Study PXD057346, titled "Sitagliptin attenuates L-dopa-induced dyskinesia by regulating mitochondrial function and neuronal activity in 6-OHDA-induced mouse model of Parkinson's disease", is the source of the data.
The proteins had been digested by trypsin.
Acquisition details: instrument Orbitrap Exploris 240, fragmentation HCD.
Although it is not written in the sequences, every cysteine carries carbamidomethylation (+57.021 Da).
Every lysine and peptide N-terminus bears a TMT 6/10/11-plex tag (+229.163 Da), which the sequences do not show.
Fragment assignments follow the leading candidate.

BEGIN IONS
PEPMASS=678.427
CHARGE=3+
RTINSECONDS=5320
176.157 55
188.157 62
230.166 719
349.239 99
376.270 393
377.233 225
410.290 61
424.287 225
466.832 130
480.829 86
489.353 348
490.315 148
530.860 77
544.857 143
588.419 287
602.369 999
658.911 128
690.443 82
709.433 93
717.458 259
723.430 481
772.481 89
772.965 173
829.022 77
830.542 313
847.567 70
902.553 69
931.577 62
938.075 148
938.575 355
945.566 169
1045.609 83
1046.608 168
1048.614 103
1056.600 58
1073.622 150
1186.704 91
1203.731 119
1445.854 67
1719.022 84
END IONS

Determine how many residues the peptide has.
Residue count: 11.

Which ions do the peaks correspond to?
230.166 tag ion; 349.239 a1; 376.270 y1; 377.233 b1; 424.287 b3 2+; 480.829 b4 2+; 489.353 y2; 490.315 b2; 544.857 b5 2+; 588.419 y3; 602.369 b6 2+; 658.911 b7 2+; 717.458 y4; 723.430 b8 2+; 772.481 y9 2+; 772.965 b9 2+; 829.022 y10 2+; 830.542 y5; 847.567 b3; 945.566 y6; 1056.600 y7-NH3; 1073.622 y7; 1186.704 y8; 1203.731 b6; 1445.854 b8

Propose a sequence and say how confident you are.
  FIKIQDIEVLK (99%)

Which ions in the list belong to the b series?
b1, b2, b3, b4, b5, b6, b7, b8 and b9.

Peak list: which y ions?
y1, y2, y3, y4, y5, y6, y7, y8, y9 and y10.